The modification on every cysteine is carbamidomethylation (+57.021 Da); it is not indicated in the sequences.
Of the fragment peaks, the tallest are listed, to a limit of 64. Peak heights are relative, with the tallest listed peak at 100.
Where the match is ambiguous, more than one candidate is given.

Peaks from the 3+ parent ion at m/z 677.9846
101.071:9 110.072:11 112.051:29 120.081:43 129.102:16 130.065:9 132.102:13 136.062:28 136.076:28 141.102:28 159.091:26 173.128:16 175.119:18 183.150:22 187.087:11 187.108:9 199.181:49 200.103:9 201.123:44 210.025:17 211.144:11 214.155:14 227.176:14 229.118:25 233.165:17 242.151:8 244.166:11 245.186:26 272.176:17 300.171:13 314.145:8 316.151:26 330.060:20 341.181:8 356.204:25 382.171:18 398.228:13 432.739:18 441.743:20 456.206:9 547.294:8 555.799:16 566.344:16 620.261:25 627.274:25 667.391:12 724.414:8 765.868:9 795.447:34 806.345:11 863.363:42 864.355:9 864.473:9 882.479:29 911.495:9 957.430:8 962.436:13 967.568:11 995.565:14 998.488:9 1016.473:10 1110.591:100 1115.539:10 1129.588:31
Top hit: LWSDPDKDIVGWSENDR
Match probability: 90%
Formula: C89H130N24O31
From protein: Serine/threonine-protein phosphatase PP1-2 (GLC7, P32598)
Specificity: one end was not made by the enzyme
Residues the ladder does not order: L1-W2, S3-D4, P5-D8, S13-D16
Fragment matches:
- 159.091: imm W
- 175.119: y1
- 272.176: a2
- 300.171: b2
- 620.261: y5
- 765.868: y13++
- 806.345: y6
- 863.363: y7
- 957.430: b8
- 962.436: y8
- 1016.473: precursor++

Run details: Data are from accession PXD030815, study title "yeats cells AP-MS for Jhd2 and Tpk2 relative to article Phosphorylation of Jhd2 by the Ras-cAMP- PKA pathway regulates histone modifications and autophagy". Sample species: Saccharomyces cerevisiae. Sample conditions: material: affinity-purified protein complexes from cell lysate; medium: YPD rich medium; time: grown to OD600 1.0; extract: anti-FLAG or IgG bead affinity purification, on-bead trypsin digest. Protease for the digest: trypsin. Data were collected with HCD fragmentation on Q Exactive HF.